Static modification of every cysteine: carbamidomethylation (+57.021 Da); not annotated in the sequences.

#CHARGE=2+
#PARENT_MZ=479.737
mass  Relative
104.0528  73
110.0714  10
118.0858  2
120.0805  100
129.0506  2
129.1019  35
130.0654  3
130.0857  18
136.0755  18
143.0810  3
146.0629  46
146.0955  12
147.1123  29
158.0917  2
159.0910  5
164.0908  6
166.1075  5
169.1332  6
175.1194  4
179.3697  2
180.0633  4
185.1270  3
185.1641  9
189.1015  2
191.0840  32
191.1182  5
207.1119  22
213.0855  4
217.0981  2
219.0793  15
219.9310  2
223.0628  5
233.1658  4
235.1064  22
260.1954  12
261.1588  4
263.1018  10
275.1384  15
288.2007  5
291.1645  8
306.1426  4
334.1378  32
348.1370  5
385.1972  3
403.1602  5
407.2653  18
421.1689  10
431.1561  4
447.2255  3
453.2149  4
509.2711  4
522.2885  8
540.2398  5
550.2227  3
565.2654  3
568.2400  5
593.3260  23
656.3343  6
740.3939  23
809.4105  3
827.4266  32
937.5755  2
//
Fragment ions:
mz,ion
104.05,immonium M
120.08,immonium F
129.10,y1-18
130.09,y1-17
147.11,y1
191.08,a2
207.11,int. SF-28
217.10,int. SF-18
219.08,b2
233.17,int. FL-28
235.11,int. SF
260.20,y2
261.16,int. FL
263.10,int. DF
306.14,int. SFA
334.14,int. FAD
348.14,b3-18
407.27,y3
421.17,int. SFAD
522.29,y4
593.33,y5
740.39,y6
809.41,y7-18
827.43,y7
Best candidate: MSFADFLK, probability 0.99
Modified residues: none
Chemical formula: C45H67N9O12S
Share of listed intensity explained: 70%
Bond coverage: 7 of 7
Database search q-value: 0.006
Order not fixed by the main ion series: none

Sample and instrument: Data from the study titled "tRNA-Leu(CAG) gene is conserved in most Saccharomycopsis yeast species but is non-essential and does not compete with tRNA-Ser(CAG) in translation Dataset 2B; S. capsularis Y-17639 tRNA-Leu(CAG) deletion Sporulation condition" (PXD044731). Sample species: Saccharomycopsis capsularis. Sample conditions: strain: NRRL Y-17639; genotype: tRNA-Leu(CAG) deletion; material: cells; treatment: sporulation condition; medium: YM agar; time: 24 days at 25 °C. Digest: trypsin. The instrument used was Q Exactive. Multiply charged fragments may be listed at their singly charged m/z, since the data were charge-deconvoluted.